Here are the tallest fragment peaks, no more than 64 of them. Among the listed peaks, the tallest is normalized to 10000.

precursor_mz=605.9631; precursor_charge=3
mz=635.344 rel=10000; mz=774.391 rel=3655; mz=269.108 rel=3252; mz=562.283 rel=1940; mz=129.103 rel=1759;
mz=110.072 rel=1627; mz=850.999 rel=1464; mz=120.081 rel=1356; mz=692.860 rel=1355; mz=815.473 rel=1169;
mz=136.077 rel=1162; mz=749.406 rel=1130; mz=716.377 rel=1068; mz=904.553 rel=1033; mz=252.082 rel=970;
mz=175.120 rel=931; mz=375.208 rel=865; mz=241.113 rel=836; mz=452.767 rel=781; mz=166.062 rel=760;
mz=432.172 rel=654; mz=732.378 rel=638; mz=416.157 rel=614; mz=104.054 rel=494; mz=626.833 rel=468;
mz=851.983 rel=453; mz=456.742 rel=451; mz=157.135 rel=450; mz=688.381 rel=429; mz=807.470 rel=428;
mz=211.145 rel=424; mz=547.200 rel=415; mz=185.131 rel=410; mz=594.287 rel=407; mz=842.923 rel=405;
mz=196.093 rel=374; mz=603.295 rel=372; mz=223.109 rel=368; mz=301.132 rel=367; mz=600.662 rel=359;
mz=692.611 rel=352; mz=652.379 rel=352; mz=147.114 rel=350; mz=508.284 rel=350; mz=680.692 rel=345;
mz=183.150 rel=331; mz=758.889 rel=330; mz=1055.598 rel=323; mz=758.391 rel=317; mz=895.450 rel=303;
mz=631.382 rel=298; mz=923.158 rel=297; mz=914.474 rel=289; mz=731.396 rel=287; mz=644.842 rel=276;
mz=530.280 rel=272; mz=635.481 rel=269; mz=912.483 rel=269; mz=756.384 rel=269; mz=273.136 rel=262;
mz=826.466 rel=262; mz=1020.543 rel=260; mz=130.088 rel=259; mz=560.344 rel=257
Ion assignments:
ion	m/z
y_1 +R	175.12
y_6	749.41
y_6++	375.21
y_7 +Y	912.48
y_7++	456.74
y_8++ +F	530.28
y_10++ +PL	635.34
y_11++ +D	692.86
y_12++ +Y	774.39
y_13++ +H	842.92
y_13+++	562.28
b_2 +MH	269.11
b_3 +Y	432.17
b_4 +D	547.20
y_6-H2O	731.40
y_6-NH3	732.38
y_7-NH3	895.45
y_10-NH3++	626.83
a_2	241.11
internal PL-CO	183.15
internal PL	211.15
internal HY-CO	273.14
internal HY	301.13
internal HYD	416.16
imm(M)	104.05
imm(H)	110.07
imm(F)	120.08
imm(Y)	136.08
Possible peptides:
#1 MHYDPLFYPYASRR (confidence 0.99)
Mass error: +6.2 ppm
Bond coverage: 8 of 13
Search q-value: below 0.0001
From protein: Acylase ACY 1 (DEACI_1130, A0A8S0XVS0)
Organism: Acididesulfobacillus acetoxydans
Precursor neutral mass: 1814.867 Da

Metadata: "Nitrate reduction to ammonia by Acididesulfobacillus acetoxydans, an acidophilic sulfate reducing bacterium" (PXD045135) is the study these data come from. Organism of origin: Acididesulfobacillus acetoxydans. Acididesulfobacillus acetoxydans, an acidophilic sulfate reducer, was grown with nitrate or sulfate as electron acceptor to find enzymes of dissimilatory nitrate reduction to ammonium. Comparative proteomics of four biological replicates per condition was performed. The sample: strain: DSM 29876; material: cells; medium: anoxic basal medium with glycerol and yeast extract; time: mid-exponential phase; treatment: sulfate as electron acceptor (20 mM sulfate). Protein cleavage by trypsin. The measurements used Orbitrap Exploris 480 as the mass spectrometer and HCD for fragmentation.